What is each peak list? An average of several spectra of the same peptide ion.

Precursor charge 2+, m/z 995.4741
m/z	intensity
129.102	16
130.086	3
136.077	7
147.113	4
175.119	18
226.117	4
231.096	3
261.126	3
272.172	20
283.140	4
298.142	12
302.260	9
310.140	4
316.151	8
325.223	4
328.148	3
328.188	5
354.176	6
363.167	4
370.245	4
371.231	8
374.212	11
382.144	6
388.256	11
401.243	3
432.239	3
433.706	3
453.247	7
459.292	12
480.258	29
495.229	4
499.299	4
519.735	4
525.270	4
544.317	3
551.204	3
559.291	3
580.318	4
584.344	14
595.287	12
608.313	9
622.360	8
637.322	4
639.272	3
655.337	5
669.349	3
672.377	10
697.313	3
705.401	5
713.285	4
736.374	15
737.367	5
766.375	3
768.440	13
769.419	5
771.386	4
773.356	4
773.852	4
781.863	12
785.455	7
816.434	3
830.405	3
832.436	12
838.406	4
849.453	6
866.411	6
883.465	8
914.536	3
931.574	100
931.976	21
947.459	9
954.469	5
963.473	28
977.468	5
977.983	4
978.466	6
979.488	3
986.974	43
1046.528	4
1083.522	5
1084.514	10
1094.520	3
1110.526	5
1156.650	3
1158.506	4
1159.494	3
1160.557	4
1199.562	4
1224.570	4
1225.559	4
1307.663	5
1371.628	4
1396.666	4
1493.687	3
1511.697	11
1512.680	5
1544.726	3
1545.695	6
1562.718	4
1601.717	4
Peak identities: 175.119 y1, 272.172 y2, 371.231 y3, 499.299 y4, 832.436 y7, 947.459 y8, 1110.526 y9, 1224.570 y10, 1371.628 y11, 1601.717 y13, 766.375 b6, 1158.506 b9, 768.440 y7-CH4SO, 883.465 y8-CH4SO, 1046.528 y9-CH4SO, 1160.557 y10-CH4SO, 325.223 b3-CH4SO, 816.434 b7-CH4SO, 979.488 b8-CH4SO, 1094.520 b9-CH4SO, 963.473 prec-CH4SO²⁺, 986.974 prec-NH3²⁺, 136.077 imm. Y, 1159.494 b9 iso1, 1225.559 y10 iso1
Hits: {"KLM[Oxidation]TEFNYN[Deamidated]SVM[Oxidation]QVPR": 0.99}
Mods: oxidation on M3, deamidation on N9 and oxidation on M12; Formula: C86H136N22O28S2; Calculated monoisotopic mass: 1988.9336 Da; Matched intensity: 28%

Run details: Source organism: Escherichia coli. The technique used to fragment the peptides was HCD.